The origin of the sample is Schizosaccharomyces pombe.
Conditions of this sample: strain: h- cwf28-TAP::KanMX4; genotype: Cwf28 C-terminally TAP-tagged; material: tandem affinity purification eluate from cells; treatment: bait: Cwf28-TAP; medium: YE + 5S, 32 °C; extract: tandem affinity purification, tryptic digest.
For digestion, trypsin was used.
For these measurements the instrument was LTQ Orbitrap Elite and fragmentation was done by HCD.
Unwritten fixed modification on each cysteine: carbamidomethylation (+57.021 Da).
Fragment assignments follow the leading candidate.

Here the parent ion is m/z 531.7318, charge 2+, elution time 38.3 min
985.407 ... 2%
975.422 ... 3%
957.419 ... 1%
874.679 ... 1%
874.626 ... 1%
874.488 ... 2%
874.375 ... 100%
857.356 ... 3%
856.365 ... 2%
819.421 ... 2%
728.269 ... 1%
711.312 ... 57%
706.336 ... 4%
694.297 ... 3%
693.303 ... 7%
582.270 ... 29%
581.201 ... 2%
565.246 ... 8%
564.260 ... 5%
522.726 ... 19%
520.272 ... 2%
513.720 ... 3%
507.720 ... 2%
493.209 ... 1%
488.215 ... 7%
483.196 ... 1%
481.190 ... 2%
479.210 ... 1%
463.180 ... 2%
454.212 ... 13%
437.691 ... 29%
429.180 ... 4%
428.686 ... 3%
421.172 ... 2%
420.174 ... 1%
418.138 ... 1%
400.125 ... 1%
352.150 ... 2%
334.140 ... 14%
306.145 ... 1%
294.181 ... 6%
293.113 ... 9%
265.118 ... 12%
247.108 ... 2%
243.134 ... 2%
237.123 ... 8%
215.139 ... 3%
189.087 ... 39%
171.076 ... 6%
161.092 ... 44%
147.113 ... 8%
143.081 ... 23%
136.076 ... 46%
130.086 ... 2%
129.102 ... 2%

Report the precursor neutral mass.
1061.449 Da, which is the difference m/z − 1.00728 multiplied by 2.

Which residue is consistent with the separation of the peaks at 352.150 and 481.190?
Gap 129.040: glutamate (E), residue mass 129.043.

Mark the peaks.
874.375: y6 | 711.312: y5 | 136.076: Imm-Y | 161.092: a2 | 189.087: b2 | 582.270: y4 | 437.691: y6^2 | 522.726: parent-18^2 | 334.140: b3-18 | 454.212: y3 | 265.118: internal TY | 293.113: internal YE | 237.123: internal TY-28 | 147.113: y1 | 565.246: y4-17 | 693.303: y5-18 | 488.215: y7^2 | 294.181: y2 | 171.076: b2-18 | 564.260: y4-18 | 429.180: y6-17^2 | 975.422: y7 | 428.686: y6-18^2 | 857.356: y6-17 | 352.150: b3 | 130.086: y1-17 | 129.102: y1-18 | 481.190: b4 | 581.201: internal YEQC | 421.172: internal YEQ | 856.365: y6-18 | 247.108: internal TY-18 | 463.180: b4-18 | 479.210: y7-18^2 | 957.419: y7-18 | 400.125: internal EQC-18 | 418.138: internal EQC

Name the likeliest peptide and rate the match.
STYEQCFK
Confidence: confident, 99%